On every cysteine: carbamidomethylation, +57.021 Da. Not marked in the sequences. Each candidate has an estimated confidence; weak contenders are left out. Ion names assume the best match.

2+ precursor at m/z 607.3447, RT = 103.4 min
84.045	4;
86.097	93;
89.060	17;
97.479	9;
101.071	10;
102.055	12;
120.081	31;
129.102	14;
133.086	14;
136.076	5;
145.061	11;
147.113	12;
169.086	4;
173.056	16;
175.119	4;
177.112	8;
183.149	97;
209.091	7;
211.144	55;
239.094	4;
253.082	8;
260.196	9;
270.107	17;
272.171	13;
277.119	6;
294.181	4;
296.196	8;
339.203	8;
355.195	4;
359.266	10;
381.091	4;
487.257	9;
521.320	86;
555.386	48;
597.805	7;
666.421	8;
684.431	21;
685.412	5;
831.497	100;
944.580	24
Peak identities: Imm-E-H2O 84.045 | Imm-L/I 86.097 | Imm-E 102.055 | Imm-F 120.081 | y1-H2O 129.102 | a1 145.061 | y1 147.113 | b1 173.056 | internal-PI-CO 183.149 | internal-PI 211.144 | y2 260.196 | b2 270.107 | internal-FE 277.119 | internal-PVV 296.196 | a3 355.195 | y3 359.266 | internal-PIFE 487.257 | y9^2+ 521.320 | y5 555.386 | y6-H2O 666.421 | y6 684.431 | y7 831.497 | y8 944.580
Candidate sequences:
#1 (carb)-EPIFEPVVLK [99%]
Modified residues: carbamylation on the N-terminus
Calculated mass: 1212.6754 Da
Matched intensity: 84%
Protein: Autism susceptibility gene 2 protein (AUTS2, Q8WXX7)
Protein's organism: Homo sapiens
Residues the ladder does not order: P6-V7

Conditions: Biological source: Homo sapiens. Sample details: strain: U2OS; extract: His10-SUMO-2 conjugate purification (denaturing). For digestion, trypsin was used. Fragmentation mode: HCD.